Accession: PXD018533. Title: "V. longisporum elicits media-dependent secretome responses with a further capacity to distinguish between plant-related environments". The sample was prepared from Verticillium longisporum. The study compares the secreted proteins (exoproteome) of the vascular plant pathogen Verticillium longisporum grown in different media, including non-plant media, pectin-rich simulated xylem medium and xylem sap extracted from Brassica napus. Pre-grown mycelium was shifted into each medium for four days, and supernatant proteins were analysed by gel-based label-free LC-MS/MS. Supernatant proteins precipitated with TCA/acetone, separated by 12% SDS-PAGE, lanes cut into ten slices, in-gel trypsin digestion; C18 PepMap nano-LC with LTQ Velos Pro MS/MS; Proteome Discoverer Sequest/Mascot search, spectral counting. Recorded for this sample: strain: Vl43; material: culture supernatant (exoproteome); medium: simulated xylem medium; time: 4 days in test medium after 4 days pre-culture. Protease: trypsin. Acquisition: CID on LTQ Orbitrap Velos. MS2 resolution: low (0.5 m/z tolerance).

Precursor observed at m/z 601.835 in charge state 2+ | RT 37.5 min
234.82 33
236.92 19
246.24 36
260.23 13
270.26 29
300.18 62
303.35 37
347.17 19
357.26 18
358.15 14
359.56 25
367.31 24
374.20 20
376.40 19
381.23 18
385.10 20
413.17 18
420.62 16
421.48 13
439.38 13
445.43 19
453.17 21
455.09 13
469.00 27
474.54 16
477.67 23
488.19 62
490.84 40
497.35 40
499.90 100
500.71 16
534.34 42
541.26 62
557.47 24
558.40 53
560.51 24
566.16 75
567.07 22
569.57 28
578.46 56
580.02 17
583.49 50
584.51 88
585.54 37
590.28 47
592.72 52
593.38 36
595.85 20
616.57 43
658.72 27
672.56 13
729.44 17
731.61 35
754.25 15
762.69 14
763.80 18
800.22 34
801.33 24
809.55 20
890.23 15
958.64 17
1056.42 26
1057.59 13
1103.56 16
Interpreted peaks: 246.24 [y2], 385.10 [b4-H2O], 488.19 [y4], 592.72 [parent-H2O++], 616.57 [y5], 729.44 [y6], 800.22 [y7], 1056.42 [b10], 1057.59 [b10 isotope], 1103.56 [y10]
Possible identities: {"VSSEALQELVK": "near certain"}
Mods: none; Monoisotopic mass: 1201.6554 Da; Share of listed intensity explained: 17%; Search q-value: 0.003; Termini: one end was not made by the enzyme